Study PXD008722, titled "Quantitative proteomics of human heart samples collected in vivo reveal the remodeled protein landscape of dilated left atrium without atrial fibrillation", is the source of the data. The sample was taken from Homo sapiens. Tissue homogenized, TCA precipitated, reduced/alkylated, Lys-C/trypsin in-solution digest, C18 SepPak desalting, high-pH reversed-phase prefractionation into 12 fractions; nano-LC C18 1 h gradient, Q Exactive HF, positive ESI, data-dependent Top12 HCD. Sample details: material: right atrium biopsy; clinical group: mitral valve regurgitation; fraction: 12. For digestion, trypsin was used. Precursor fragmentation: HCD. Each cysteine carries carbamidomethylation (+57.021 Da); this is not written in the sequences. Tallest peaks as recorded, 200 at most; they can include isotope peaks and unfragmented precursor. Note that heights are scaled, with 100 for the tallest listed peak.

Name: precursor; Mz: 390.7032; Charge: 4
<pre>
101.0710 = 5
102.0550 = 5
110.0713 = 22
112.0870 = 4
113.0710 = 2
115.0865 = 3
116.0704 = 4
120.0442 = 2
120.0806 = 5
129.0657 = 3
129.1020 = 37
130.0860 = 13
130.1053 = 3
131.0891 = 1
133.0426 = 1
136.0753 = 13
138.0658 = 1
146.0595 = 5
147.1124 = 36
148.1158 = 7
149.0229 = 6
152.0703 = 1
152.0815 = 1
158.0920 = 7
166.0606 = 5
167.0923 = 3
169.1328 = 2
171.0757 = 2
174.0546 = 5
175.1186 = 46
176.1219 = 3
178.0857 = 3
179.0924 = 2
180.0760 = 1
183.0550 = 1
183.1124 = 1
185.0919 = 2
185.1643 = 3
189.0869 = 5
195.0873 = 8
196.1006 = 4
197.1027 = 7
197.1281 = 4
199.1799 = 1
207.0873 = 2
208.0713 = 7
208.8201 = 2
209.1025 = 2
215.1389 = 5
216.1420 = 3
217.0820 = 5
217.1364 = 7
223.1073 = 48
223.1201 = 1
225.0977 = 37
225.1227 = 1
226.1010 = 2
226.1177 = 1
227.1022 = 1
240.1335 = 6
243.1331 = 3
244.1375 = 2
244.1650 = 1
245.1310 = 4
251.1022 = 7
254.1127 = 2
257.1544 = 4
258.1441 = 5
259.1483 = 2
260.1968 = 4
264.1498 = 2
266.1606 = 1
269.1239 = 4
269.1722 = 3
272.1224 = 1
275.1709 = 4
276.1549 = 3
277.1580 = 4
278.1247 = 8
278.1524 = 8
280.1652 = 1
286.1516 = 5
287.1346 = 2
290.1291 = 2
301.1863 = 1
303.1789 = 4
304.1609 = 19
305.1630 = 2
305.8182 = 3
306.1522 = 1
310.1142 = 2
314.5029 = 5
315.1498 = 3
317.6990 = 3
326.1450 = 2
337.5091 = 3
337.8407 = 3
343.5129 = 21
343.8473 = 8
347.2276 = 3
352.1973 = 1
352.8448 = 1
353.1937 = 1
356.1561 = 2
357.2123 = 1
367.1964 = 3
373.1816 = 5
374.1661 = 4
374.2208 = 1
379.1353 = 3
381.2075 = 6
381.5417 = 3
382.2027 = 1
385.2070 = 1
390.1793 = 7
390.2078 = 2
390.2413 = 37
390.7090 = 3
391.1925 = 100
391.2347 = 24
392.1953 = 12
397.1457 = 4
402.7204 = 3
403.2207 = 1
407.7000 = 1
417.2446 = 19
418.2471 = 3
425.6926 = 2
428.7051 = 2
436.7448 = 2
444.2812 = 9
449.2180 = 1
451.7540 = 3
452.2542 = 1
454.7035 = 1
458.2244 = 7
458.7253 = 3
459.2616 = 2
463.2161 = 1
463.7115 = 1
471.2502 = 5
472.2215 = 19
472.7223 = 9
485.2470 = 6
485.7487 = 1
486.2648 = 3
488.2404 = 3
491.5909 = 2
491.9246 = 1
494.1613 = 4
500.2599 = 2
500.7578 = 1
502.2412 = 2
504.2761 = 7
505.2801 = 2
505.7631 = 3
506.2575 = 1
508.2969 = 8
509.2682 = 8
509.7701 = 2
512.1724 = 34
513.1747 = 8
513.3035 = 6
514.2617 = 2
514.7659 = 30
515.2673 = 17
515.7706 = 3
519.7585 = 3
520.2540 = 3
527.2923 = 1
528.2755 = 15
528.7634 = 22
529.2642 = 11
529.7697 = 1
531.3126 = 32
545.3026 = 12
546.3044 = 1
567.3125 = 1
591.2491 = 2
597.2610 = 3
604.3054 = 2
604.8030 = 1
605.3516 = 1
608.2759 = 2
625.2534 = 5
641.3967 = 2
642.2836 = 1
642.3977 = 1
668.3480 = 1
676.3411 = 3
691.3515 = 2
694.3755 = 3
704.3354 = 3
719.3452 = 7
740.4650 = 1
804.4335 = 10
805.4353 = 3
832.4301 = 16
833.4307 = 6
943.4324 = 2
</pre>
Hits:
1. SHKW(kyn)DRELISER: probable
Modified residues: oxidation to kynurenine on W4 | Formula: C66H106N22O22 | Theoretical neutral mass: 1558.7852 Da | Precursor mass error: -1.0 ppm | Share of listed intensity explained: 24% | Bond coverage: 11 of 11 | Organism: Homo sapiens | Measured neutral mass: 1558.784 Da
Labelled peaks: 175.1186 -> y1 +R, 304.1609 -> y2 +E, 196.1006 -> y3 2+ +S, 504.2761 -> y4 +I, 451.7540 -> y7 2+ +REL, 509.2682 -> y8 2+ +D, 604.3054 -> y9 2+ +W(kyn), 668.3480 -> y10 2+ +K, 491.5909 -> y11 3+ +H, 225.0977 -> b2 +SH, 353.1937 -> b3 +K, 407.7000 -> b6 2+ +W(kyn)DR, 943.4324 -> b7 +E, 472.2215 -> b7 2+, 315.1498 -> b7 3+, 528.7634 -> b8 2+ +L, 352.8448 -> b8 3+, 158.0920 -> y1-NH3, 286.1516 -> y2-H2O, 287.1346 -> y2-NH3, 373.1816 -> y3-H2O, 374.1661 -> y3-NH3, 486.2648 -> y4-H2O, 500.2599 -> y8-H2O 2+, 207.0873 -> b2-H2O, 463.2161 -> b7-H2O 2+, 463.7115 -> b7-NH3 2+, 519.7585 -> b8-H2O 2+, 520.2540 -> b8-NH3 2+, 197.1027 -> a2, 514.2617 -> int(DREL), 591.2491 -> int(W(kyn)DRE), 102.0550 -> immonium E, 110.0713 -> immonium H, 112.0870 -> immonium R-NH3, 176.1219 -> y1 isotope, 226.1010 -> b2 isotope, 305.1630 -> y2 isotope, 452.2542 -> y7 2+ isotope, 472.7223 -> b7 2+ isotope, 491.9246 -> y11 3+ isotope, 500.7578 -> y8-H2O 2+ isotope, 505.2801 -> y4 isotope, 509.7701 -> y8 2+ isotope, 529.2642 -> b8 2+ isotope, 529.7697 -> b8 2+ 2nd isotope, 604.8030 -> y9 2+ isotope